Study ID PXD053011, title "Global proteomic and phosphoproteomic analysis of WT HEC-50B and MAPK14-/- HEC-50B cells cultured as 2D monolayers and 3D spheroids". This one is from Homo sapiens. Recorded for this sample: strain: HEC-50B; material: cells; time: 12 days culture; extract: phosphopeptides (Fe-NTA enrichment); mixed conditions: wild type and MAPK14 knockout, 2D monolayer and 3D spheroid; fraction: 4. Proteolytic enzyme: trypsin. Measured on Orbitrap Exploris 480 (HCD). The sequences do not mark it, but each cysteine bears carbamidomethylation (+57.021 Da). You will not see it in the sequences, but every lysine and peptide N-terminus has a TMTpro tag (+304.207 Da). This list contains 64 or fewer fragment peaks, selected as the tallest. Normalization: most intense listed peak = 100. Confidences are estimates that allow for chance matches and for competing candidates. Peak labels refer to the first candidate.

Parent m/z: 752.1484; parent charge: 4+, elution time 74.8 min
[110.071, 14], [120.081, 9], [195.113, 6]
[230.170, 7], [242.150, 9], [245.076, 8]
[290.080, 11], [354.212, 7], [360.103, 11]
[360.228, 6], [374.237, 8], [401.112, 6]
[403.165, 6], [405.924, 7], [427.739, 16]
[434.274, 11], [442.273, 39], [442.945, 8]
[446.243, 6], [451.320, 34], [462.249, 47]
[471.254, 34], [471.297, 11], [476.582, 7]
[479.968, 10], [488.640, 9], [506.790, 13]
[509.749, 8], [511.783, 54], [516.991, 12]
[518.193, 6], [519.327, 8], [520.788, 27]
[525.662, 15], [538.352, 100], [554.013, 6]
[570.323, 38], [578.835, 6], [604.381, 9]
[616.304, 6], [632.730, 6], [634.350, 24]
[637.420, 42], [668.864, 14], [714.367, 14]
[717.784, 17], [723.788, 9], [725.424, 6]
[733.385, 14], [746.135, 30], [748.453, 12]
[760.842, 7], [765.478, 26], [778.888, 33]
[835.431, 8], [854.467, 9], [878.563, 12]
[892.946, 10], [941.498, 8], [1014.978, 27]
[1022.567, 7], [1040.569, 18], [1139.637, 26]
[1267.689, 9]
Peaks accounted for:
ion	m/z
y1 +K	451.320
y2 +S	538.352
y3 +V	637.420
y4 +Q	765.478
y5 +I	878.563
y9²⁺	668.864
b1 +H	442.273
b4 +PSV	725.424
b5 +E	854.467
b5²⁺	427.739
b6 +S	941.498
b6²⁺	471.254
b7 +V	1040.569
b7²⁺	520.788
b8 +V	1139.637
b8²⁺	570.323
b9 +Q	1267.689
b9²⁺	634.350
b10²⁺ +C	714.367
b11²⁺ +E	778.888
b12²⁺ +I	835.431
b13²⁺ +D	892.946
b15²⁺ +ED	1014.978
y4-NH3	748.453
y4-H2O²⁺	374.237
b4-H2O²⁺	354.212
b6-H2O²⁺	462.249
b7-H2O	1022.567
b7-H2O²⁺	511.783
internal-IQ	242.150
internal-DE	245.076
internal-CE	290.080
internal-DED	360.103
internal-CEI	403.165
internal-CEID	518.193
imm H	110.071
Candidates, best first:
  HPSVESVVQCEIDEDVIQVSK [secure, 99%]
Formula: C117[13C]14H215N29[15N]4O44S
Calculated monoisotopic mass: 3004.5672 Da
Error: -0.9 ppm
Backbone bonds with an ion: 17 of 20
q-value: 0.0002
Protein: Spermidine synthase (SRM, P19623)
Observed mass: 3004.564 Da
Order not fixed by the main ion series: P2-V4, E14-D15